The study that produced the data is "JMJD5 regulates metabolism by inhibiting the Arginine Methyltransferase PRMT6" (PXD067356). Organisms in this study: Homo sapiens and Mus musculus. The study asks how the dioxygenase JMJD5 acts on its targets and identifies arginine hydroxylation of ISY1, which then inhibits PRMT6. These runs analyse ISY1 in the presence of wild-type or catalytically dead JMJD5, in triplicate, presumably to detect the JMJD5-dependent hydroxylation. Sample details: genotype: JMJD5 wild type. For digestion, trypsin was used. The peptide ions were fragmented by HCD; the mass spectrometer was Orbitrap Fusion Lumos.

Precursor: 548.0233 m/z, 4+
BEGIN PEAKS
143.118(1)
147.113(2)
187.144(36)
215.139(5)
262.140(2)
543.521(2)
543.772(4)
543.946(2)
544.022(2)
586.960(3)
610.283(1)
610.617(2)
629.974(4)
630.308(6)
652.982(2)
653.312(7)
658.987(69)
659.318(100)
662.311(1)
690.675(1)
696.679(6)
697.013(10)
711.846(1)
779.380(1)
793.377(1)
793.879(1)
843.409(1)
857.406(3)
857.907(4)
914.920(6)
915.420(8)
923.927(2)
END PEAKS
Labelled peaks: 147.113 = y1 +K, 262.140 = y2 +D, 543.946 = y13+++, 586.960 = y14+++ +E, 629.974 = y15+++ +E, 658.987 = y16+++ +S, 696.679 = y17+++ +L, 215.139 = b2 +TL, 187.144 = a2, 543.521 = prec-H2O++++, 543.772 = prec-NH3++++, 544.022 = prec-NH3++++ 13C, 630.308 = y15+++ 13C, 659.318 = y16+++ 13C, 697.013 = y17+++ 13C
Candidates, best first: {"TLSEETRQHQARAQYQDK": "90%"}
Modified residues: none
Elemental formula: C90H145N31O33
Theoretical neutral mass: 2188.0621 Da
Precursor error: +0.9 ppm
Intensity explained: 85%
Cleavages seen: 7 of 17
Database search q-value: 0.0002
Measured neutral mass: 2188.064 Da
Order not shown by the fragments: T6-Q16